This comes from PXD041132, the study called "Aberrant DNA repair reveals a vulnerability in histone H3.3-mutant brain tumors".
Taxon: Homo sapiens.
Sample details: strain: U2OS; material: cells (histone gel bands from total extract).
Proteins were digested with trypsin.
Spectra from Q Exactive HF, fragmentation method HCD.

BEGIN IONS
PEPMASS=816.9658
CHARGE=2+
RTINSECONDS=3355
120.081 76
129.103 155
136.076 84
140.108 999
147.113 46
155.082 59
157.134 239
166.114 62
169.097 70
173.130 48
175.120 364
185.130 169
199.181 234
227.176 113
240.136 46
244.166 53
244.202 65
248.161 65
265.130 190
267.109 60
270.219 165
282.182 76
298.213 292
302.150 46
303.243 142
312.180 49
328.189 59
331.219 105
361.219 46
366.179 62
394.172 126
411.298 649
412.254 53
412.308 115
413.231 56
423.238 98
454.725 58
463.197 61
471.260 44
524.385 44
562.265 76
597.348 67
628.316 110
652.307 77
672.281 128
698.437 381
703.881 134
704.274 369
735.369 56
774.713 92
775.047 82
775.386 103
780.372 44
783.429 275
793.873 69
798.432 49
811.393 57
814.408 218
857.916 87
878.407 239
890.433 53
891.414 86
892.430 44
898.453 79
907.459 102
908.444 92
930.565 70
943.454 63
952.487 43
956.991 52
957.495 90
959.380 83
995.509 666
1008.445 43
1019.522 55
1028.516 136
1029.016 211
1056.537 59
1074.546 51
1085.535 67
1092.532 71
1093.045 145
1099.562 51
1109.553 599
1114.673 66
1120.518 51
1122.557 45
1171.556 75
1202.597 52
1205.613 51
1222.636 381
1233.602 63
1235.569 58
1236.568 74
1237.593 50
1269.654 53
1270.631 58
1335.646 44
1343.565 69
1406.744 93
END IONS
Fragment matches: {"175.120": "y1", "312.180": "y2", "413.231": "y3", "597.348": "y4", "783.429": "y5", "898.453": "y6", "995.509": "y7", "1109.553": "y8", "1222.636": "y9", "703.881": "y10++", "227.176": "b2", "411.298": "b3", "524.385": "b4", "1092.532": "y8-NH3", "1205.613": "y9-NH3", "199.181": "a2", "412.254": "internal K(prop)IN", "423.238": "internal K(prop)TH"}
Possible sequences:
  LLK(prop)INPDWK(prop)THR: fairly confident
Molecular formula: C76H121N21O19 | Theoretical neutral mass: 1631.9148 Da | Backbone bonds with an ion: 10 of 11 | Protein's organism: Homo sapiens | Residues whose order the peaks leave open: none